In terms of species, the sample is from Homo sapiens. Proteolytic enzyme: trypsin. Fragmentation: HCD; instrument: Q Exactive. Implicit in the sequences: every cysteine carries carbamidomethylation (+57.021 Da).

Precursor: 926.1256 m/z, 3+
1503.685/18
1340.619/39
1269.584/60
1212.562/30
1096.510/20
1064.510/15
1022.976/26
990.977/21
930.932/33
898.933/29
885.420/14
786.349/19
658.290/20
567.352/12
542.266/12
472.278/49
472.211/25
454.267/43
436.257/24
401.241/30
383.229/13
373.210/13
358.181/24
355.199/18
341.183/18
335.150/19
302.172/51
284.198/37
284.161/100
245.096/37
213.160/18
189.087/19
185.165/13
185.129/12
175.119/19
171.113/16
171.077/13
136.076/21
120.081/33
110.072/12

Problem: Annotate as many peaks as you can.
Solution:
y1 +R	175.119
y2 +C	335.150
y3 +H	472.211
y4 +W	658.290
y5 +Q	786.349
y6 +V	885.420
y9 +PTE	1212.562
y10 +G	1269.584
y11 +A	1340.619
y12 +Y	1503.685
y15 2+ +PM(ox)L	930.932
y17 2+ +PS	1022.976
y18 2+ +F	1096.510
b2 +ST	189.087
b3 +I	302.172
b4 +V	401.241
b5 +A	472.278
y15-CH4SO 2+	898.933
y17-CH4SO 2+	990.977
y18-CH4SO 2+	1064.510
b2-H2O	171.077
b3-H2O	284.161
b4-H2O	383.229
b5-H2O	454.267
b6-H2O	567.352
int(VA)	171.113
int(AI)	185.129
int(IV-CO)	185.165
int(IV)	213.160
int(PM(ox))	245.096
int(IVA)	284.198
int(PM(ox)L)	358.181
int(PSPM(ox)L)	542.266
imm. H	110.072
imm. F	120.081
imm. Y	136.076

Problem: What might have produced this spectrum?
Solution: {"STIVAIFPSPM(ox)LYAGPTEVQWHCR": "99%"}

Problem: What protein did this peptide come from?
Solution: Bifunctional 3'-phosphoadenosine 5'-phosphosulfate synthase 2 (PAPSS2, O95340), residues 475 to 498.